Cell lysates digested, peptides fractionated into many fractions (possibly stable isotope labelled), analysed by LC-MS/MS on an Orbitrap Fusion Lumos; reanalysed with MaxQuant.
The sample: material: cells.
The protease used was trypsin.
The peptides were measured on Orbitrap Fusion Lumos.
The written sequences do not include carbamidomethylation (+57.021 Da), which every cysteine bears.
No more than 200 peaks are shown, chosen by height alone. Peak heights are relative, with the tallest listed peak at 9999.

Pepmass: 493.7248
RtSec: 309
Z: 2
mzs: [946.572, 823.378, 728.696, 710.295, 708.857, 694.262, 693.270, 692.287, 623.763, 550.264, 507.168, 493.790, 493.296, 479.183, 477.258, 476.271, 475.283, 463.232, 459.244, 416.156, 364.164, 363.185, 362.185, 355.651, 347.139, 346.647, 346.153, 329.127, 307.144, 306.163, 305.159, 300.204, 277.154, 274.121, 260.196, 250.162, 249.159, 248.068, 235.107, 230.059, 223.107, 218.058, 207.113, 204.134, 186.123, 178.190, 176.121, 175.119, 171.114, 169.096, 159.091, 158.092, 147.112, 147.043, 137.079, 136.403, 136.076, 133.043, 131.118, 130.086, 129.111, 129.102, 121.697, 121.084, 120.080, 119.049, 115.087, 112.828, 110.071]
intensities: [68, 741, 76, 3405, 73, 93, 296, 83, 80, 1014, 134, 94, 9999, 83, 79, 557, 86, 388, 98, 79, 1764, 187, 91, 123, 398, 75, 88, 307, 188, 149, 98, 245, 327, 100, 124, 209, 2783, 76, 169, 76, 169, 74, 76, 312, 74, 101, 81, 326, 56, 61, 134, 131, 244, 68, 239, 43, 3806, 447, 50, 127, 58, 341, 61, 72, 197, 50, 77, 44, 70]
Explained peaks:
y1 147.112
y2 204.134
y3 364.164
y4 463.232
y5 550.264
y6 710.295
y6²⁺ 355.651
y7 823.378
b2 277.154
y1-H2O 129.102
y1-NH3 130.086
y2-H2O 186.123
y3-H2O 346.153
y3-NH3 347.139
y6-H2O 692.287
y6-NH3 693.270
y6-H2O²⁺ 346.647
a2 249.159
int(CG) 218.058
int(CS-H2O) 230.059
int(CS) 248.068
int(LC) 274.121
int(CSVC) 507.168
imm(C(cam)) 133.043
imm(Y) 136.076
imm(Y) M+1 137.079
a2 M+1 250.162
Best match: YLCSVCGK
Conf.: 0.99
Competing matches: none
PTMs: only the fixed ones
Formula: C41H67N11O13S2
Monoisotopic mass: 985.4361 Da
Intensity explained: 54%
Bond coverage: 7 of 7
Measured neutral mass: 985.435 Da
Stretches of unproven order: none